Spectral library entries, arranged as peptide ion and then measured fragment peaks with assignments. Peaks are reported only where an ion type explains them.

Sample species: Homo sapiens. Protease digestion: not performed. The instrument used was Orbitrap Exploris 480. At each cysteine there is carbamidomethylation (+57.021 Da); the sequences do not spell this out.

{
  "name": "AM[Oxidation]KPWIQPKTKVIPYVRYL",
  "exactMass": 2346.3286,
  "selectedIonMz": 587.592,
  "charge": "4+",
  "peaks": {"923.5352": [6, "y7"], "871.4531": [4, "b7"], "810.4526": [100, "y6"], "794.4715": [4, "y13-NH3 2+"], "769.4527": [14, "b13 2+"], "743.3955": [7, "b6"], "738.9521": [16, "y12 2+"], "713.4030": [31, "y5"], "712.9113": [12, "b12 2+"], "710.7621": [17, "y17 3+ isotope"], "710.4295": [11, "y17 3+"], "667.7297": [14, "y16 3+"], "667.4529": [19, "int. PKTKVI"], "663.3765": [4, "b11 2+"], "571.8416": [12, "precursor-CH4SO 4+ isotope"], "571.5909": [10, "precursor-CH4SO 4+"], "550.3365": [14, "y4"], "513.3033": [11, "b13 3+"], "405.7296": [61, "y6 2+"], "284.1404": [5, "int. PW"], "283.1760": [4, "b3-CH4SO"], "219.0801": [11, "b2"], "155.0828": [5, "b2-CH4SO"], "136.0758": [5, "immonium Y"], "101.0712": [5, "immonium Q"]}
}
How sure: 0.99